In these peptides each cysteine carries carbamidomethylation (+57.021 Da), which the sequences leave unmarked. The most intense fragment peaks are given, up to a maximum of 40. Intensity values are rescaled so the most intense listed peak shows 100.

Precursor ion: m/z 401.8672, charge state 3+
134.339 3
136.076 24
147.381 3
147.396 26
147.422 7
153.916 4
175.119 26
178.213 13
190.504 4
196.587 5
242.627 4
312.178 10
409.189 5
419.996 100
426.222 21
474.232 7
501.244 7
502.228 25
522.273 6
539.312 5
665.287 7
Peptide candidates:
  DRTEYLNHR | 0.99
PTMs: none
Formula: C50H78N18O17
Monoisotopic mass: 1202.5792 Da
Precursor mass error: +0.4 ppm
Neutral mass: 1202.580 Da
Fragment ions:
y1: 175.12
b4: 502.23
immonium Y: 136.08
y3: 426.22
y2: 312.18
a4: 474.23
b5: 665.29
y4-NH3: 522.27
y4: 539.31
y3-NH3: 409.19

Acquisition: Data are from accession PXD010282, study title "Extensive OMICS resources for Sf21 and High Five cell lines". The study's record names Spodoptera frugiperda and Trichoplusia ni. Conditions of this sample: strain: High Five; material: cells; extract: tryptic peptides, high pH reversed-phase prefractionated; method: MaxQuant Andromeda peak list, HCD FTMS. Digestion of the proteins employed trypsin. Where isotope peaks gave a fragment's charge, it was converted to its singly charged m/z.